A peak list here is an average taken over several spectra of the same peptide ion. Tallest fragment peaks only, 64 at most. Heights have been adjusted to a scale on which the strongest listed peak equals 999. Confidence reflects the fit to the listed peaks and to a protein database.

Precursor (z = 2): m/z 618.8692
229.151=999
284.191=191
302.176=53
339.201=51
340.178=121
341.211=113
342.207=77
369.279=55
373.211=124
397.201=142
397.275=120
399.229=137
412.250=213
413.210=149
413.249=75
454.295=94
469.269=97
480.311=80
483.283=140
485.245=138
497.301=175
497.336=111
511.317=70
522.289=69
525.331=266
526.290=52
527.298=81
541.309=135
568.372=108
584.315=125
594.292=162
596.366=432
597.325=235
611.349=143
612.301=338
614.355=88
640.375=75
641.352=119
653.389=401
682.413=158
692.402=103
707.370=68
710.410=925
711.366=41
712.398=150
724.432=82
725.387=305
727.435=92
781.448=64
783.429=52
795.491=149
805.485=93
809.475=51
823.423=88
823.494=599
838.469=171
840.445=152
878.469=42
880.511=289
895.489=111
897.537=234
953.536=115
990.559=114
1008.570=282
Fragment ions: 229.15 (y2 +PL), 641.35 (y7), 783.43 (y9 +AA), 840.45 (y10 +G), 953.54 (y11 +L), 284.19 (b3 +VAI), 397.28 (b4 +L), 454.30 (b5 +G), 525.33 (b6 +A), 596.37 (b7 +A), 653.39 (b8 +G), 710.41 (b9 +G), 823.49 (b10 +I), 880.51 (b11 +G), 1008.57 (b12 +Q), 339.20 (y3-H2O), 340.18 (y3-NH3), 397.20 (y4-NH3), 823.42 (y10-NH3), 692.40 (b9-H2O), 805.49 (b10-H2O), 990.56 (b12-H2O), 369.28 (a4), 497.34 (a6), 568.37 (a7), 682.41 (a9), 795.49 (a10)
Best hit: VAILGAAGGIGQPL (99%)
PTMs: none
Formula: C56H97N15O16
Calculated monoisotopic mass: 1235.7238 Da

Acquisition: Sample: Zea mays. The technique used to fragment the peptides was CID.